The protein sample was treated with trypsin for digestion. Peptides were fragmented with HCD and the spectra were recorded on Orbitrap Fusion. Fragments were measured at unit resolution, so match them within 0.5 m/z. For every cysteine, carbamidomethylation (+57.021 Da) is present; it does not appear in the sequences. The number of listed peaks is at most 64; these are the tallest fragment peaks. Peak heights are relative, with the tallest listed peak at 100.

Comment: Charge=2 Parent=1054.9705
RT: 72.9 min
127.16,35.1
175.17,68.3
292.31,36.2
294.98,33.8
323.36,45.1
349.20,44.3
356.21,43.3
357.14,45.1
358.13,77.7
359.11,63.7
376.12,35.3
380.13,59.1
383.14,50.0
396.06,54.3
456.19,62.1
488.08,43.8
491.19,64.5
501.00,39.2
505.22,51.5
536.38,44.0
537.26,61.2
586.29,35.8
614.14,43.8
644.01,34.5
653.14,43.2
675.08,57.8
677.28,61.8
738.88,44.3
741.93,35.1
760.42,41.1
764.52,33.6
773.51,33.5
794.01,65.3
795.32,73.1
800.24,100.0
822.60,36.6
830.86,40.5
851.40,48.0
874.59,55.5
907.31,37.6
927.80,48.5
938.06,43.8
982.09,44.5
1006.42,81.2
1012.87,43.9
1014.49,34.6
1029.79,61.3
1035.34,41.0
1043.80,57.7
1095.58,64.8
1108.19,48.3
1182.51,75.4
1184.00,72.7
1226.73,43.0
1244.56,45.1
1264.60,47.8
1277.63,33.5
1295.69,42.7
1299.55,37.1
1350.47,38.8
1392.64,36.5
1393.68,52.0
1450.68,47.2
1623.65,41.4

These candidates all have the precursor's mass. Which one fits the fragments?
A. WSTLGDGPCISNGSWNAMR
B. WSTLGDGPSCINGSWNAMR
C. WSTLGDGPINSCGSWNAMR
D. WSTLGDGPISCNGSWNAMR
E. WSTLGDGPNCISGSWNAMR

Choose D, WSTLGDGPISCNGSWNAMR. For the b and y ions, the match counts are 7 for A, 7 for B, 9 for C, 11 for D and 7 for E.

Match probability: 99%
Assignments: 175.17 -> y1, 357.14 -> b3-H2O, 491.19 -> y4, 677.28 -> y5, 764.52 -> y6, 1014.49 -> b10, 1095.58 -> y9, 1182.51 -> y10, 1295.69 -> y11, 1392.64 -> y12